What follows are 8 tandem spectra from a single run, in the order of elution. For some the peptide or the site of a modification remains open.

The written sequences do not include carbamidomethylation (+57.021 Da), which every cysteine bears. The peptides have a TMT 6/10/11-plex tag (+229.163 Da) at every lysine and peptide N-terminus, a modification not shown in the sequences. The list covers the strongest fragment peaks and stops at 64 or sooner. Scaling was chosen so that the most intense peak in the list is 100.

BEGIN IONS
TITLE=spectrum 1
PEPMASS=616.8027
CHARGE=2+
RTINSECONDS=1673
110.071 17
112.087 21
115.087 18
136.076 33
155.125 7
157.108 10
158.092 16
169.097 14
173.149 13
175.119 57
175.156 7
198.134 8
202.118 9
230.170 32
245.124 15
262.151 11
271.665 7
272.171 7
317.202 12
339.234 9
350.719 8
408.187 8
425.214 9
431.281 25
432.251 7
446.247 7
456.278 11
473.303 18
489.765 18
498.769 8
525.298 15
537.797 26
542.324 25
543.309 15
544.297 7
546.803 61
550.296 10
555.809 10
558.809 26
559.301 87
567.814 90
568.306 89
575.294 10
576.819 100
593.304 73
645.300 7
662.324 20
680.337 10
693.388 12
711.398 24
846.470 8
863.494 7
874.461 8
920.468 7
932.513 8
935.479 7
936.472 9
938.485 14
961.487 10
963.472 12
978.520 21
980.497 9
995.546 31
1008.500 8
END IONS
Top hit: SRS(ph)PAYSR, very high
Matched intensity: 36%; Source protein: Cyclin-dependent kinase 12 (CDK12, Q9NYV4); Protein positions: 357-364; Neutral mass: 1231.591 Da
Peak identities: R-NH3 immonium 112.09 | Y immonium 136.08 | y(1)-H2O 157.11 | y(1)-NH3 158.09 | y(1) 175.12 | intact tag 230.17 | y(2)-NH3 245.12 | y(2) 262.15 | b(1) 317.20 | y(3)-NH3 408.19 | y(3) 425.21 | b(2)-NH3 456.28 | b(2) 473.30 | b(3)-H3PO4 542.32 | p-H3PO4(2+) 567.81 | y(5)-H2O 575.29 | y(5) 593.30 | y(6)-H3PO4 662.32

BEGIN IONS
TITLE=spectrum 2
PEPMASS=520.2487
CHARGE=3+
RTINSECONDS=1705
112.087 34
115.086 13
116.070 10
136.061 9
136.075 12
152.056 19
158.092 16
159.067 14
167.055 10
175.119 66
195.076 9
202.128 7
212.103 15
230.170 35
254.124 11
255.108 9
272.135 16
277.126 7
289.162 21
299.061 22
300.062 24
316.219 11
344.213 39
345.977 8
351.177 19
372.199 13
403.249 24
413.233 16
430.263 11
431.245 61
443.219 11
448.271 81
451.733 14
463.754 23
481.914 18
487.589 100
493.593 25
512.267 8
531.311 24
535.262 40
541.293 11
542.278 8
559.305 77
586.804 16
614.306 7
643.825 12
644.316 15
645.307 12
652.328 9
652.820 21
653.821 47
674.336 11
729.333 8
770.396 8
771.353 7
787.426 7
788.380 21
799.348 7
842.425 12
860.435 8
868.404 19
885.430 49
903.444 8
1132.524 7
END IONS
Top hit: NSQPNRYT(ph)NR, very high
Matched intensity: 54%; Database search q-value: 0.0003; Source protein: Cyclin-dependent kinase 9 (CDK9, P50750); Protein positions: 179-188; Neutral mass: 1557.724 Da
Peak identities: R-NH3 immonium 112.09 | Y immonium 136.08 | y(1)-NH3 158.09 | y(1) 175.12 | int. PN 212.10 | intact tag 230.17 | y(2)-NH3 272.14 | y(2) 289.16 | a(1) 316.22 | b(1) 344.21 | y(3)-H3PO4 372.20 | a(2) 403.25 | b(2)-H2O 413.23 | b(2) 431.25 | y(7)-H3PO4(2+) 451.73 | b(6)(2+) 463.75 | p-H3PO4(3+) 487.59 | a(3) 531.31 | y(4)-H3PO4 535.26 | b(3)-H2O 541.29 | b(3)-NH3 542.28 | b(3) 559.31 | b(8)-H3PO4(2+) 586.80 | b(9)-H3PO4(2+) 643.83 | b(5) 770.40

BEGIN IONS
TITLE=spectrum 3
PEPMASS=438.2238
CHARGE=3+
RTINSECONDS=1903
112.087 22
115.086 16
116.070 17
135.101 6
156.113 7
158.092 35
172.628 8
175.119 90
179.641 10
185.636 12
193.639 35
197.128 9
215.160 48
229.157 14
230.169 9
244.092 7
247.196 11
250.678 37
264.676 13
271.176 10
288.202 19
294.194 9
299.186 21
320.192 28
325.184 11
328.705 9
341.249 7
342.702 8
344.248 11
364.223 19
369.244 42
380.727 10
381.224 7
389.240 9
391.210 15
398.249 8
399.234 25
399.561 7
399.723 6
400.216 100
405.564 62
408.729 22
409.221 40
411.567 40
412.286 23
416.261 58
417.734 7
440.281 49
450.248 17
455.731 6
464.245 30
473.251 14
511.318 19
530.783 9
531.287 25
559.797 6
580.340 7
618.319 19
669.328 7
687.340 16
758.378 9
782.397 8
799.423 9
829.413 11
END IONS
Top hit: RAAS(ph)SDQLR, very high
Matched intensity: 56%; Source protein: Tight junction protein 2 (TJP2, Q9UDY2); Protein positions: 975-983; Neutral mass: 1311.650 Da
Peak identities: R-NH3 immonium 112.09 | y(1)-NH3 158.09 | y(1) 175.12 | b(1)(2+) 193.64 | b(2)(2+) 229.16 | intact tag 230.17 | int. DQ 244.09 | b(3)(2+) 264.68 | y(2)-NH3 271.18 | y(2) 288.20 | b(4)-H3PO4(2+) 299.19 | b(5)-H3PO4(2+) 342.70 | y(3)-H2O 398.25 | y(3)-NH3 399.23 | b(6)-H3PO4(2+) 400.22 | p-H3PO4(3+) 405.56 | y(3) 416.26 | b(2)-NH3 440.28 | b(7)-H3PO4(2+) 464.25 | b(3)-NH3 511.32 | y(4) 531.29 | y(5) 618.32 | y(6)-H3PO4 687.34 | y(7)-H3PO4 758.38 | b(6)-H3PO4 799.42 | y(8)-H3PO4 829.41

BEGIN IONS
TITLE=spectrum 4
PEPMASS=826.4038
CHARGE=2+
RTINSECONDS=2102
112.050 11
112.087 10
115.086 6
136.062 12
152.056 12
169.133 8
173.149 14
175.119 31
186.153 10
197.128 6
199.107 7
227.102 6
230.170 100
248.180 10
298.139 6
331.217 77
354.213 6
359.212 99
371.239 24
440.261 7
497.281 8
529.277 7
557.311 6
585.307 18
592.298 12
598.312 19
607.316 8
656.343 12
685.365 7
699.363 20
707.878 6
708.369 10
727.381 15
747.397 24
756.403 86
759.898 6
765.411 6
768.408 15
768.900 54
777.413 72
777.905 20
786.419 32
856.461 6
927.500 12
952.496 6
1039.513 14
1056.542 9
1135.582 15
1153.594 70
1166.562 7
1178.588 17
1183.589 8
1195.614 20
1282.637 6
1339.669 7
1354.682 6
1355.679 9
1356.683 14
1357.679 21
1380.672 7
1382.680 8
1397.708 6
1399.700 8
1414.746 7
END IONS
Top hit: EPEAASSRGS(ph)PVR, very high
Matched intensity: 46%; Source protein: Ubiquitin carboxyl-terminal hydrolase 39 (USP39, Q53GS9); Protein positions: 37-49; Neutral mass: 1650.793 Da
Peak identities: R-NH3 immonium 112.09 | y(1) 175.12 | intact tag 230.17 | int. PEA 298.14 | a(1) 331.22 | y(3)-NH3 354.21 | b(1) 359.21 | y(3) 371.24 | y(4)-H3PO4 440.26 | y(5)-H3PO4 497.28 | b(8)(2+) 529.28 | a(3) 557.31 | b(3) 585.31 | b(10)-H3PO4(2+) 592.30 | y(12)-H3PO4(2+) 598.31 | b(4) 656.34 | b(5) 727.38 | p-H3PO4(2+) 777.41 | b(10)-H3PO4 1183.59 | y(12)-H3PO4 1195.61

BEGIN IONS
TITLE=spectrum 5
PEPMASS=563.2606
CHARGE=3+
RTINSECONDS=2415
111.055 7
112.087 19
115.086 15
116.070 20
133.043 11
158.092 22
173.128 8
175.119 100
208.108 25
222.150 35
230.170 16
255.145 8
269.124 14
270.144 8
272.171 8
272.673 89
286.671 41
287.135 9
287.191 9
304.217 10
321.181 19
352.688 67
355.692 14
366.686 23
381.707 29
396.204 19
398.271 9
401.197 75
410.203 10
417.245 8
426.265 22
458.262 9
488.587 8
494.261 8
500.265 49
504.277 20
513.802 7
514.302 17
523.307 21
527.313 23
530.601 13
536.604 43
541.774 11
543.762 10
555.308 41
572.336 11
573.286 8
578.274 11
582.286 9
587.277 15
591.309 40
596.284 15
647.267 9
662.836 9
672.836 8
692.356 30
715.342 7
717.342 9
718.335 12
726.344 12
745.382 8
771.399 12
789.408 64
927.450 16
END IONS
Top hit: GRECS(ph)PTSSLER, very high
Matched intensity: 48%; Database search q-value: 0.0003; Source protein: PHD and RING finger domain-containing protein 1 (PHRF1, Q9P1Y6); Protein positions: 1120-1131; Neutral mass: 1686.760 Da
Peak identities: R-NH3 immonium 112.09 | C(cam) immonium 133.04 | y(1)-NH3 158.09 | y(1) 175.12 | b(2)(2+) 222.15 | intact tag 230.17 | b(3)(2+) 286.67 | y(2)-NH3 287.14 | b(1) 287.19 | b(4)(2+) 366.69 | b(5)-H3PO4(2+) 401.20 | y(3) 417.25 | b(2)-NH3 426.27 | y(4) 504.28 | p-H3PO4(3+) 530.60 | b(8)-H3PO4(2+) 543.76 | b(3)-NH3 555.31 | b(3) 572.34 | b(9)-H3PO4(2+) 587.28 | y(5) 591.31 | y(6) 692.36 | b(4)-NH3 715.34 | y(7)-H2O 771.40 | y(7) 789.41

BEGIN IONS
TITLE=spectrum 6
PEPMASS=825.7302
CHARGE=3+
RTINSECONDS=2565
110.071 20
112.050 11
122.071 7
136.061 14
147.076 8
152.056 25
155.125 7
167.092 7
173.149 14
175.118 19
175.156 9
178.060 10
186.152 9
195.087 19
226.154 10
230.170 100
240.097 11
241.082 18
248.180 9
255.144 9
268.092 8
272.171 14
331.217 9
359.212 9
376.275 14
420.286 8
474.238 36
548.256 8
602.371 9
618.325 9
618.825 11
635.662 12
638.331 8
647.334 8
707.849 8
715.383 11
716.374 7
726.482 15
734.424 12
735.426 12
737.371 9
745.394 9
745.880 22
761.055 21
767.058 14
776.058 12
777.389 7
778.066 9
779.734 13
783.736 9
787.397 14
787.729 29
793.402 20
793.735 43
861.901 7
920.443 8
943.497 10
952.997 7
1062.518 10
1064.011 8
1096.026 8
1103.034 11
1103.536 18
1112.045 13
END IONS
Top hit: EDLQS(ph)SRDRDETPSSSK, very low or EDLQSS(ph)RDRDETPSSSK, very low or EDLQSSRDRDET(ph)PSSSK, very low
Source protein: Endoplasmic reticulum membrane adapter protein XK (XK, P51811); Protein positions: 411-427; Neutral mass: 2474.169 Da
Peak identities (first sequence): intact tag 230.17 | a(1) 331.22 | b(1) 359.21 | y(1) 376.28 | b(2) 474.24 | y(9)(2+) 618.33 | y(9)(2+) M+1 618.83 | b(4) 715.38 | y(5) 734.42 | y(8)-NH3 1062.52

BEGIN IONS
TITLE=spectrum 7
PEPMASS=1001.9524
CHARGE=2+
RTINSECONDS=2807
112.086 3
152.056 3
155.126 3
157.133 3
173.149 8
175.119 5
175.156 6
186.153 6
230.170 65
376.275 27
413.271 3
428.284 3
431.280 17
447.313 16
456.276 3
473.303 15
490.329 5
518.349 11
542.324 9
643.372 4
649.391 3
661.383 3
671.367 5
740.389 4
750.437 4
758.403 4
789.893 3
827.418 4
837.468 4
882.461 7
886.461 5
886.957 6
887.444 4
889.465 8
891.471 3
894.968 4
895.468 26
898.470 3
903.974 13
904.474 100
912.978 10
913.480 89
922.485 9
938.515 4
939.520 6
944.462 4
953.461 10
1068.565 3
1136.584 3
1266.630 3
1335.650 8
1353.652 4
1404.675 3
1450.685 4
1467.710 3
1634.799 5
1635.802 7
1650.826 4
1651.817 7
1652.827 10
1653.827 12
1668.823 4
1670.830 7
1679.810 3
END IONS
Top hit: SRS(ph)ESET(ph)STMAAK, moderate or SRS(ph)ES(ph)ETSTMAAK, very low
Source protein: Protein ARK2N (ARK2N, Q96B23); Protein positions: 143-155; Neutral mass: 2001.890 Da
Peak identities (first sequence): R-NH3 immonium 112.09 | intact tag 230.17 | y(1) 376.28 | y(2) 447.31 | b(2)-NH3 456.28 | b(2) 473.30 | y(3) 518.35 | b(3)-H3PO4 542.32 | y(4) 649.39 | b(4)-H3PO4 671.37 | y(5) 750.44 | b(5)-H3PO4 758.40 | y(6) 837.47 | b(6)-H3PO4 887.44 | y(9)-H3PO4 1136.58

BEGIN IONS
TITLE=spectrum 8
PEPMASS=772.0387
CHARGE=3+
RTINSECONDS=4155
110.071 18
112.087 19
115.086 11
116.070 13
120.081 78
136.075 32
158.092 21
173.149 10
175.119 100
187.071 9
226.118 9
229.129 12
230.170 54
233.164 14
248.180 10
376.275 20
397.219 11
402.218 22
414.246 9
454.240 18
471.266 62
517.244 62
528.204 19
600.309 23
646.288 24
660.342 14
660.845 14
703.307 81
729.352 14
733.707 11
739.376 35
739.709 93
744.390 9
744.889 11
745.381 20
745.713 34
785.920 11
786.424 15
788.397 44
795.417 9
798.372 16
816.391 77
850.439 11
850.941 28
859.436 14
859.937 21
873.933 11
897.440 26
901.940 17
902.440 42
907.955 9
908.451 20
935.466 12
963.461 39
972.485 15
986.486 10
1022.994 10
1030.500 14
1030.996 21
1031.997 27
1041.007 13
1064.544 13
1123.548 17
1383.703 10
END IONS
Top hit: GDDEGIFISRVS(ph)EEGPAAR, very high
Matched intensity: 62%; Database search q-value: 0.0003; Source protein: Protein scribble homolog (SCRIB, Q14160); Protein positions: 753-771; Neutral mass: 2313.094 Da
Peak identities: R-NH3 immonium 112.09 | F immonium 120.08 | y(1)-NH3 158.09 | y(1) 175.12 | int. EG 187.07 | int. GPA 226.12 | y(2)-NH3 229.13 | intact tag 230.17 | y(4)-NH3 397.22 | b(2) 402.22 | y(4) 414.25 | y(5)-NH3 454.24 | y(5) 471.27 | b(3) 517.24 | y(6) 600.31 | b(4) 646.29 | b(10)(2+) 660.34 | b(10)(2+) M+1 660.85 | b(5) 703.31 | y(7) 729.35 | p-H3PO4(3+) 739.38 | b(12)-H3PO4(2+) 744.39 | b(12)-H3PO4(2+) M+1 744.89 | y(15)-H3PO4(2+) 785.92 | y(15)-H3PO4(2+) M+1 786.42 | a(6) 788.40 | b(6) 816.39 | y(16)-H3PO4(2+) 850.44 | y(9)-H3PO4 897.44 | b(15)-H3PO4(2+) 901.94 | y(17)-H3PO4(2+) 907.96 | y(17)-H3PO4(2+) M+1 908.45 | a(7) 935.47 | b(7) 963.46

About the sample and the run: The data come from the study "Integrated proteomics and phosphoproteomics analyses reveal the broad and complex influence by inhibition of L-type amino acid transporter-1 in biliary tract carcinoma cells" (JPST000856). The specimen is from Homo sapiens. Proteins were subjected to digestion with trypsin. Mass spectrometer used: Q Exactive.